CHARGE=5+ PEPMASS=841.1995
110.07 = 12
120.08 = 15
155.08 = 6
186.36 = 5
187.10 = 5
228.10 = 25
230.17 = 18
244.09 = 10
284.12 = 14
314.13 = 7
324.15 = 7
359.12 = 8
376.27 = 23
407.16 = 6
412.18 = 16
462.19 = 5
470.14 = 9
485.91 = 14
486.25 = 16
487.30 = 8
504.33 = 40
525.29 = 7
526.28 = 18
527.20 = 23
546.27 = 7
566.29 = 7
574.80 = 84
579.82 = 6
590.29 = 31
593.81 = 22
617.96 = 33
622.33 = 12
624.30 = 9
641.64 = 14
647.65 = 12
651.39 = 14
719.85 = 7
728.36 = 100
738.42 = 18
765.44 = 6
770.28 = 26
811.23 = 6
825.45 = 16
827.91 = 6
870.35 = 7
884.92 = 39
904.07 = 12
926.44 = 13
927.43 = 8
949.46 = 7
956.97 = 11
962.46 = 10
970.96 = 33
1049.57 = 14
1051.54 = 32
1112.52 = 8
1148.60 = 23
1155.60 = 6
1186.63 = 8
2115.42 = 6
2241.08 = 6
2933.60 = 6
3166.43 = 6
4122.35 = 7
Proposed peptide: [TMT6plex]-LHREFHHGPDPTDTAPGEQDQDVASSPPESSFQK[TMT6plex] (highly likely)
Modifications: a TMT 6/10/11-plex tag on the N-terminus and a TMT 6/10/11-plex tag on K34; Precursor error: -12.6 ppm; Species: Mus musculus; Measured neutral mass: 4200.961 Da
Interpreted peaks: 728.36 is b10++; 574.80 is y8++; 504.33 is y2; 884.92 is b13++; 970.96 is b15++; 1051.54 is y7; 590.29 is b13+++; 376.27 is y1; 1148.60 is y8; 527.20 is int(PGEQD); 593.81 is b7++; 738.42 is y4; 230.17 is tag ion; 526.28 is y7++; 486.25 is b10+++ M+1; 412.18 is int(PGEQ); 825.45 is y5; 120.08 is F immonium; 651.39 is y3; 1049.57 is b6; 485.91 is b10+++; 284.12 is int(PGE); 926.44 is b14-H2O++; 647.65 is b15+++; 904.07 is b22+++; 110.07 is H immonium; 622.33 is b8++; 962.46 is b15-NH3++; 244.09 is int(QD); 1112.52 is b18++; 487.30 is y2-NH3; 359.12 is int(DQD); 1186.63 is b7; 719.85 is b10-NH3++; 314.13 is int(DPT); 525.29 is b6++; 324.15 is int(PPE); 155.08 is int(GP); 765.44 is b4; 407.16 is int(HGPD)

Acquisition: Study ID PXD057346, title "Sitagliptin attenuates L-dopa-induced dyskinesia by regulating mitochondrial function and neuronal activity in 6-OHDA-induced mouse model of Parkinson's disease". Species sampled: Mus musculus. Conditions of this sample: run type: fraction series; material: striatum; mixed conditions: vehicle + L-dopa and sitagliptin + L-dopa; fraction: fraction 07. Protease for the digest: trypsin. MS2 spectra: HCD, acquired on Orbitrap Exploris 240.